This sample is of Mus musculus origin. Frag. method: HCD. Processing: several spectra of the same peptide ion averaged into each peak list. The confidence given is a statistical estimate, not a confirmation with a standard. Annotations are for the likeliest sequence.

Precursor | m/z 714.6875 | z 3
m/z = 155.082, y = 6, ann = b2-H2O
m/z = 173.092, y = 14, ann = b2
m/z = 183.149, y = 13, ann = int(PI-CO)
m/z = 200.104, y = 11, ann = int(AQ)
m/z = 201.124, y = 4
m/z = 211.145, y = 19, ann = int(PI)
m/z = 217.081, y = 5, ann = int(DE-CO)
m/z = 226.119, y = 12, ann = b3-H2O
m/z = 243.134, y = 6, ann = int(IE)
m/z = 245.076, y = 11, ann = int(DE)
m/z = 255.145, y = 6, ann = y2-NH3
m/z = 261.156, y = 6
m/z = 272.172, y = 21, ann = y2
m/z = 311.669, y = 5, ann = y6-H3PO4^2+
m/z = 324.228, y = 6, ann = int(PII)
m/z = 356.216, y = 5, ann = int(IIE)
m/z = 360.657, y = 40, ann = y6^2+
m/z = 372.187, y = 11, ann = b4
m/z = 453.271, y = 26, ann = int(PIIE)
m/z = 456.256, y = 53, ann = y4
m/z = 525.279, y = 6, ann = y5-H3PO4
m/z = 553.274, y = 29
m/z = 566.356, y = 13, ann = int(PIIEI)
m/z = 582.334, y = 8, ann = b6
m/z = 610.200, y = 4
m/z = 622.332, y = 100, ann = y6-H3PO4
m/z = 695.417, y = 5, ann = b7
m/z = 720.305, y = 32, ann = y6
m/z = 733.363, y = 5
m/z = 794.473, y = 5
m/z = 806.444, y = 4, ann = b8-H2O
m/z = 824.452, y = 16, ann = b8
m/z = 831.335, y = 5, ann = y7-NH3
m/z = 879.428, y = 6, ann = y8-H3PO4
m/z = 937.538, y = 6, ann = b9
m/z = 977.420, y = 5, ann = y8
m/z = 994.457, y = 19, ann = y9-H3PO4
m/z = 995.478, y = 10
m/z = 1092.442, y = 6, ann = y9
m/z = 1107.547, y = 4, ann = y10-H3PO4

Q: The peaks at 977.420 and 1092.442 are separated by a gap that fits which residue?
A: Delta = 115.022; match: aspartate (D) (residue mass 115.027).

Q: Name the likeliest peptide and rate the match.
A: {"ATAQPIIEILDEQPS[Phospho]PSPR": "95%"}

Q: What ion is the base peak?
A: Assignment for m/z 622.332: y6-H3PO4, i.e. the last 6 residues (PSPSPR), charge 1+ after loss of phosphoric acid.

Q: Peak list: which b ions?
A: b2, b4, b6, b7, b8 and b9.

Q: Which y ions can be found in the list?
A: y2, y4, y6, y8 and y9.

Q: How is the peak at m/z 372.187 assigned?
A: The peak at m/z 372.187 is b4: the first 4 residues (ATAQ), charge 1+.